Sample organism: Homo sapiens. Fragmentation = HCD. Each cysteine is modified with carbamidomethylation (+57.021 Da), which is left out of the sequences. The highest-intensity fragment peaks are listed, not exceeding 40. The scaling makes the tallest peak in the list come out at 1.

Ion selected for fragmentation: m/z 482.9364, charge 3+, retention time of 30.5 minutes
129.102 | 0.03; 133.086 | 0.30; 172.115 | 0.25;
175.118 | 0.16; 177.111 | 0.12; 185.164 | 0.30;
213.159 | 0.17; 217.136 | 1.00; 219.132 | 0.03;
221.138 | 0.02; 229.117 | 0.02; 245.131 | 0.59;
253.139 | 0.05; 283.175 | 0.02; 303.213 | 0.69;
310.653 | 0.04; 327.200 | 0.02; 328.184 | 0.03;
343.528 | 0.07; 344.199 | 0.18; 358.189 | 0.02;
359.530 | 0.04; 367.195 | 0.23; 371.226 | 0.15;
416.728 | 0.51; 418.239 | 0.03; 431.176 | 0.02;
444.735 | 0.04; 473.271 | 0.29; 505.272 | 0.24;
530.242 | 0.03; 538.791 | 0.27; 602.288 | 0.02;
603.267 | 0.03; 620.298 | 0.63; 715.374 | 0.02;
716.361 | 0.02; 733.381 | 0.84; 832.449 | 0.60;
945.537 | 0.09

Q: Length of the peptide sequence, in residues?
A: A total of 12 residues.

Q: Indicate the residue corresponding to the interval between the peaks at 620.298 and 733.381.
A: The separation is 113.083, consistent with leucine or isoleucine (L/I) at residue mass 113.084.

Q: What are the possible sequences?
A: LEKMLVLDSDKR
Match probability: 99%

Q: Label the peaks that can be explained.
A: 175.12 y1, 177.11 b3-H2O^2+, 185.16 internal LV-CO, 213.16 internal LV, 217.14 internal ML-CO, 229.12 internal LD, 245.13 internal ML, 253.14 y4^2+, 303.21 y2, 310.65 y5^2+, 328.18 internal VLD, 344.20 internal MLV, 358.19 y6-H2O^2+, 359.53 y9^3+, 367.20 y6^2+, 371.23 b3, 416.73 y7^2+, 418.24 y3, 431.18 internal LDSD, 473.27 y8^2+, 505.27 y4, 538.79 y9^2+, 602.29 y5-H2O, 603.27 y5-NH3, 620.30 y5, 715.37 y6-H2O, 716.36 y6-NH3, 733.38 y6, 832.45 y7, 945.54 y8